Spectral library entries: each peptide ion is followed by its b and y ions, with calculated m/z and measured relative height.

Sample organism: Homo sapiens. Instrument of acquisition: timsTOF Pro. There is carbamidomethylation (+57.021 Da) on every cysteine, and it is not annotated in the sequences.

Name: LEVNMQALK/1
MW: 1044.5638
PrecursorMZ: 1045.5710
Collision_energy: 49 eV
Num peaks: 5
459.293 61 y_4
587.286 78 b_5
704.376 100 y_6
786.381 56 b_7
899.466 45 b_8

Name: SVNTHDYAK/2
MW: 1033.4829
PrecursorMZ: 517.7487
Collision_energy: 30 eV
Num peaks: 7
496.240 86 y_4
539.257 36 b_5
633.299 20 y_5
654.284 65 b_6
734.347 45 y_6
848.390 100 y_7
888.385 29 b_8

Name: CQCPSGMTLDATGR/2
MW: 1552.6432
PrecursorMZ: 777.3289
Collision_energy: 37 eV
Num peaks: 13
289.096 17 b_2
333.188 31 y_3
404.225 38 y_4
449.127 100 b_3
519.252 47 y_5
632.336 23 y_6
633.212 24 b_5
733.384 28 y_7
921.446 16 y_9
1008.478 23 y_10
1105.531 58 y_11
1150.433 12 b_10
1265.561 19 y_12